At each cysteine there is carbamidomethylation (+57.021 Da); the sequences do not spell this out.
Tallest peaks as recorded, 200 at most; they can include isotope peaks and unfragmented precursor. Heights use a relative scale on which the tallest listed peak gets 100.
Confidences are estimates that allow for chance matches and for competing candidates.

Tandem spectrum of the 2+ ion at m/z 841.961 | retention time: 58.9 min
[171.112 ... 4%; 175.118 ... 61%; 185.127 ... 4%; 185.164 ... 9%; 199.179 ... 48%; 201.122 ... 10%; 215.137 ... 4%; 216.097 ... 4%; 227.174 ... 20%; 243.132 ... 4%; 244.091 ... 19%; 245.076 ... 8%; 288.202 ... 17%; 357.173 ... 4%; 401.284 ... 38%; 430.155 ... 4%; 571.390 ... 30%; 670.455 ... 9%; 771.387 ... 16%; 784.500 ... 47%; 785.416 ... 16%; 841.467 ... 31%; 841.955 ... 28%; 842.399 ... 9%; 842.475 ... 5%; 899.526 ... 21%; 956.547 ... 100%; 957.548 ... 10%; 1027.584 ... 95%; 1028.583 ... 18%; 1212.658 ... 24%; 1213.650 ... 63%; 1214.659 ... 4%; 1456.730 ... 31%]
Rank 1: LLDQGQ(deam)AGDNVGLLIR
Assignment confidence: about even, 60%
Runners-up: LLDQ(deam)GQAGDNVGLLIR - less likely, 35%
Ions assigned (best match): 171.112: internal-GL, 175.118: y1, 199.179: a2, 216.097: internal-DQ-28, 227.174: b2, 244.091: internal-DQ, 288.202: y2, 357.173: internal-LDQ, 401.284: y3, 430.155: internal-DQGQ(deam), 571.390: y5, 670.455: y6, 784.500: y7, 785.416: y15^2+, 841.955: parent^2+, 899.526: y8, 956.547: y9, 957.548: y9 13C, 1027.584: y10, 1028.583: y10 13C, 1213.650: y12, 1214.659: y12 13C, 1456.730: y14

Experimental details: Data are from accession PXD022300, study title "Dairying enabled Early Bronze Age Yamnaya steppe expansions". Recorded for this sample: organism: Homo sapiens; material: dental calculus (ancient). The peptides result from digestion with trypsin. Instrument of acquisition: Q Exactive HF.